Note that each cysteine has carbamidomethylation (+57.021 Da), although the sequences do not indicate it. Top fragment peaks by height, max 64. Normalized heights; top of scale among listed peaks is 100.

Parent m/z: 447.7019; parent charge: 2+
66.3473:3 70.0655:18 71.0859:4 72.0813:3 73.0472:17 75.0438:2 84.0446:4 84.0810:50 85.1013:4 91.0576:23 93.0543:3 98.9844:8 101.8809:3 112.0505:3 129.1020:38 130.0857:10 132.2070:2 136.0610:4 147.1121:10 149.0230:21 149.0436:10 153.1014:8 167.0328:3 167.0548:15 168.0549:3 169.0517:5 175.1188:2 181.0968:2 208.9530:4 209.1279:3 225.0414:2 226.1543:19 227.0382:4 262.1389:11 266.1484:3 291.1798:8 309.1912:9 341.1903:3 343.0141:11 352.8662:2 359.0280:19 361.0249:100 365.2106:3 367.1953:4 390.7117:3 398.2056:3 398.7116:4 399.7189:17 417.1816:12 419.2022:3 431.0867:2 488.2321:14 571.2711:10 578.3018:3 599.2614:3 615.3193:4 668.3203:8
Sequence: KPT[+79.9663]PEDK (98%)
Chemical formula: C35H60N9O16P
Cleavages seen: 4 of 6
Precursor neutral mass: 893.389 Da
Fragment assignments: immonium P at 70.0655, immonium E-H2O at 84.0446, immonium K-NH3 at 84.0810, y1-H2O at 129.1020, y1-NH3 at 130.0857, y1 at 147.1121, b2-NH3 at 209.1279, b2 at 226.1543, y2 at 262.1389, b3-H3PO4 at 309.1912, precursor-H3PO4^2 at 398.7116, y4 at 488.2321, y5-H3PO4 at 571.2711, y6-H3PO4 at 668.3203

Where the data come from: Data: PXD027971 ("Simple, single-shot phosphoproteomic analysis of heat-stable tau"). Species in the dataset: Macaca mulatta and Rattus norvegicus. Sample conditions: material: dorsolateral prefrontal cortex; time: 15.5 years of age; age group: young; extract: heat-stable fraction, TiO2 phosphopeptide enrichment. Peptides were produced with trypsin as the protease. Recorded on Q Exactive.